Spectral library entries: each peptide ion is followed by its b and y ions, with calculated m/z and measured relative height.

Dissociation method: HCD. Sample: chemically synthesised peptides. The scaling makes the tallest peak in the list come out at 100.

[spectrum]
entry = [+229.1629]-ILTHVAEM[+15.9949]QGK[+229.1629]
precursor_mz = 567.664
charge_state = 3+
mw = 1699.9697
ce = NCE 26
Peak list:
281.18 <3.0> [y3++]
343.25 <3.0> [b1]
347.73 <99.0> [b4++]
354.70 <23.0> [y4++]
376.28 <13.0> [y1]
397.26 <61.0> [b5++]
419.22 <9.0> [y5++]
432.78 <62.0> [b6++]
433.30 <100.0> [y2]
454.74 <15.0> [y6++]
456.34 <6.0> [b2]
497.30 <76.0> [b7++]
504.27 <19.0> [y7++]
557.39 <24.0> [b3]
561.36 <65.0> [y3]
570.82 <52.0> [b8++]
572.80 <3.0> [y8++]
634.85 <30.0> [b9++]
663.36 <6.0> [b10++]
679.87 <2.0> [y10++]
694.44 <50.0> [b4]
708.39 <32.0> [y4]
793.51 <24.0> [b5]
837.43 <28.0> [y5]
864.55 <13.0> [b6]
908.47 <41.0> [y6]
993.59 <7.0> [b7]
1007.54 <2.0> [y7]
1140.63 <1.0> [b8]

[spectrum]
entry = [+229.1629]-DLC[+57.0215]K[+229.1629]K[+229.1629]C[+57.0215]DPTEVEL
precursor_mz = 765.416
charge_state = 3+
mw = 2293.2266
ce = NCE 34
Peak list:
132.10 <13.0> [y1]
345.20 <34.8> [b1]
458.28 <8.7> [b2]
488.29 <4.3> [b4++]
666.92 <4.3> [b5++]
687.36 <8.7> [y6]
804.45 <100.0> [b7++]
903.50 <8.7> [b9++]
968.02 <21.7> [b10++]
1017.55 <8.7> [b11++]

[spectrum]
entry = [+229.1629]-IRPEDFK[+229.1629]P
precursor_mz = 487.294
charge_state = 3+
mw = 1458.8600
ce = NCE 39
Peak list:
116.07 <32.0> [y1]
250.18 <13.0> [b2++]
298.71 <2.0> [b3++]
343.25 <14.0> [b1]
363.23 <23.0> [b4++]
420.74 <100.0> [b5++]
432.74 <1.0> [y5++]
473.33 <28.0> [y2]
494.28 <9.0> [b6++]
499.36 <6.0> [b2]
559.31 <3.0> [y7++]
620.40 <32.0> [y3]
672.91 <3.0> [b7++]
725.45 <3.0> [b4]
735.42 <8.0> [y4]
840.48 <16.0> [b5]
864.47 <4.0> [y5]
961.52 <7.0> [y6]
987.55 <9.0> [b6]

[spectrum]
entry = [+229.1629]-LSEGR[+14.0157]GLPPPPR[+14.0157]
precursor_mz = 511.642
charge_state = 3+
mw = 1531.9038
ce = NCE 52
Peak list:
189.13 <91.0> [y1]
240.65 <17.0> [y4++]
286.19 <21.0> [y2]
289.18 <4.0> [y5++]
343.25 <46.0> [b1]
383.24 <43.0> [y3]
393.74 <24.0> [b5++]
422.25 <98.0> [b6++]
430.29 <39.0> [b2]
478.79 <100.0> [b7++]
480.29 <52.0> [y4]
527.32 <6.0> [b8++]
559.33 <31.0> [b3]
577.35 <43.0> [y5]
616.35 <21.0> [b4]
747.45 <7.0> [y7]

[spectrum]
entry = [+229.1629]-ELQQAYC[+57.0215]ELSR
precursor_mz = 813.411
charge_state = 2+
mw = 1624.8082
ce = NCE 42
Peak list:
175.12 <47.0> [y1]
262.15 <16.0> [y2]
359.21 <100.0> [b1]
375.24 <24.0> [y3]
472.30 <42.0> [b2]
504.28 <6.0> [y4]
600.36 <52.0> [b3]
664.31 <7.0> [y5]
728.41 <49.0> [b4]
799.45 <37.0> [b5]
827.37 <10.0> [y6]
898.41 <9.0> [y7]
962.51 <13.0> [b6]
1026.47 <9.0> [y8]
1154.53 <5.0> [y9]
1267.61 <10.0> [y10]

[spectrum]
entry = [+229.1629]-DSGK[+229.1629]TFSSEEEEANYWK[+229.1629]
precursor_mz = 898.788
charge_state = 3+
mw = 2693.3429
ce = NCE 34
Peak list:
345.20 <53.0> [b1]
376.28 <100.0> [y1]
423.76 <8.0> [b4++]
432.23 <8.0> [b2]
474.28 <13.0> [b5++]
489.25 <5.0> [b3]
547.82 <18.0> [b6++]
562.36 <94.0> [y2]
591.33 <25.0> [b7++]
634.85 <15.0> [b8++]
699.37 <39.0> [b9++]
725.42 <35.0> [y3]
763.89 <52.0> [b10++]
828.41 <55.0> [b11++]
839.46 <30.0> [y4]
846.51 <7.0> [b4]
892.93 <59.0> [b12++]
910.50 <28.0> [y5]
928.45 <28.0> [b13++]
947.56 <3.0> [b5]
985.47 <37.0> [b14++]
1039.54 <14.0> [y6]
1067.00 <11.0> [b15++]
1094.62 <3.0> [b6]
1132.07 <3.0> [y15++]
1168.58 <6.0> [y7]
1175.58 <7.0> [y16++]
1297.63 <5.0> [y8]
1600.73 <3.0> [y11]

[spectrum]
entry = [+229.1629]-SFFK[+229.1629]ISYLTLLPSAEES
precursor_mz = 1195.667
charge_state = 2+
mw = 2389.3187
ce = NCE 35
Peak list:
235.09 <2.0> [y2]
317.20 <3.0> [b1]
364.14 <1.0> [y3]
435.17 <1.0> [y4]
464.27 <3.0> [b2]
611.34 <3.0> [b3]
619.26 <23.0> [y6]
722.93 <44.0> [b8++]
732.34 <4.0> [y7]
773.46 <100.0> [b9++]
830.00 <34.0> [b10++]
886.54 <13.0> [b11++]
968.60 <7.0> [b4]
1081.68 <5.0> [b5]
1168.71 <4.0> [b6]
1331.78 <3.0> [b7]
1444.86 <3.0> [b8]
1545.91 <3.0> [b9]
1658.99 <2.0> [b10]

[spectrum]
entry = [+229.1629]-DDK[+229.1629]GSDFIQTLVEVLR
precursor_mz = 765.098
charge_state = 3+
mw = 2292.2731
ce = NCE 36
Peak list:
175.12 <26.0> [y1]
288.20 <3.0> [y2]
345.20 <8.0> [b1]
387.27 <12.0> [y3]
409.24 <3.0> [b3++]
437.76 <3.0> [b4++]
460.22 <16.0> [b2]
481.27 <4.0> [b5++]
516.31 <7.0> [y4]
538.78 <100.0> [b6++]
612.32 <34.0> [b7++]
615.38 <11.0> [y5]
668.86 <24.0> [b8++]
728.47 <10.0> [y6]
732.89 <25.0> [b9++]
783.41 <18.0> [b10++]
829.51 <19.0> [y7]
839.96 <11.0> [b11++]
889.49 <7.0> [b12++]
917.54 <11.0> [y14++]
954.01 <10.0> [b13++]
957.57 <20.0> [y8]
975.05 <5.0> [y15++]
1003.55 <2.0> [b14++]
1060.09 <8.0> [b15++]
1076.56 <6.0> [b6]
1217.73 <24.0> [y10]
1223.63 <3.0> [b7]
1332.75 <2.0> [y11]
1336.71 <3.0> [b8]
1476.81 <2.0> [y13]
1678.91 <1.0> [b11]